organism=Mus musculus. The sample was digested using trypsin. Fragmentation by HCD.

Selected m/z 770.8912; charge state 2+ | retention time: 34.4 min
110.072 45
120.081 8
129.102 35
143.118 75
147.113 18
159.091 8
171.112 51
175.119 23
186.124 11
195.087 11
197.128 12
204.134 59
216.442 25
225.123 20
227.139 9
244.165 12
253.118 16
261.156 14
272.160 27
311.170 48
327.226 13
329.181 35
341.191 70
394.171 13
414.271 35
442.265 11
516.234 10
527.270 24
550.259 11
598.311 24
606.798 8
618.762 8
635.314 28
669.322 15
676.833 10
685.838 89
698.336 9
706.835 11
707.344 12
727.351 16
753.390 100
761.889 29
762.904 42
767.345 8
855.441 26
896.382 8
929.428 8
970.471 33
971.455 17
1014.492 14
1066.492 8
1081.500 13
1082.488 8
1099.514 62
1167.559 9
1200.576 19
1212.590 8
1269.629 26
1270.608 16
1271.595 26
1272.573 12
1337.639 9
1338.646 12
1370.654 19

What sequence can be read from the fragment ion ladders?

Converting the precursor at m/z 770.8912 (2+) to neutral mass gives 1539.768 Da.

y series read C-terminus first; origin at water plus a proton (19.018):
y1 147.113: +128.095 = K
y2 204.134: +57.021 = G
y3 341.191: +137.057 = H
y4 527.270: +186.079 = W
y5 598.311: +71.041 = A
y6 727.351: +129.040 = E
y7 855.441: +128.090 = K
y8 970.471: +115.030 = D
y9 1099.514: +129.043 = E
y10 1212.590: +113.076 = L/I
y11 1269.629: +57.039 = G
From the end of the y ladder to the whole peptide (MH+): 271.15 = possibly D + R (order not shown)

b ladder, starting at 1.007 for a proton, read from the N-terminus:
b2 171.112: +170.105 = possibly A + V, or G + L/I (order not shown)
b3 272.160: +101.048 = T
b4 329.181: +57.021 = G
b5 442.265: +113.084 = L/I
b ion 1014.492: +572.227 = an unread stretch
b ion 1200.576: +186.084 = W
b ion 1337.639: +137.063 = H
Beyond the last b ion, up to the whole peptide (MH+, less water): 185.13 = possibly G + K (order not shown)

From these steps alone: (170.105 Da)TGLEDKEAWHGK. L is written for L/I.

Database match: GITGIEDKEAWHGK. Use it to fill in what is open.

170.105 Da is GI, whose residues add up to 170.106.
The peptide's calculated mass is 1539.768 Da.

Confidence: almost certain, 99%
Interpreted peaks: 110.072 (Imm-H), 129.102 (y1-H2O), 143.118 (a2), 147.113 (y1), 159.091 (Imm-W), 171.112 (b2), 186.124 (y2-H2O), 195.087 (internal HG), 204.134 (y2), 244.165 (a3), 272.160 (b3), 311.170 (b4-H2O), 329.181 (b4), 341.191 (y3), 414.271 (a5), 442.265 (b5), 527.270 (y4), 550.259 (y9(2+)), 598.311 (y5), 606.798 (y10(2+)), 635.314 (y11(2+)), 669.322 (b12(2+)), 676.833 (y12-H2O(2+)), 685.838 (y12(2+)), 727.351 (y6), 761.889 (parent-H2O(2+)), 855.441 (y7), 970.471 (y8), 1014.492 (b10), 1081.500 (y9-H2O), 1082.488 (y9-NH3), 1099.514 (y9), 1200.576 (b11), 1212.590 (y10), 1269.629 (y11), 1337.639 (b12), 1338.646 (b12+i), 1370.654 (y12)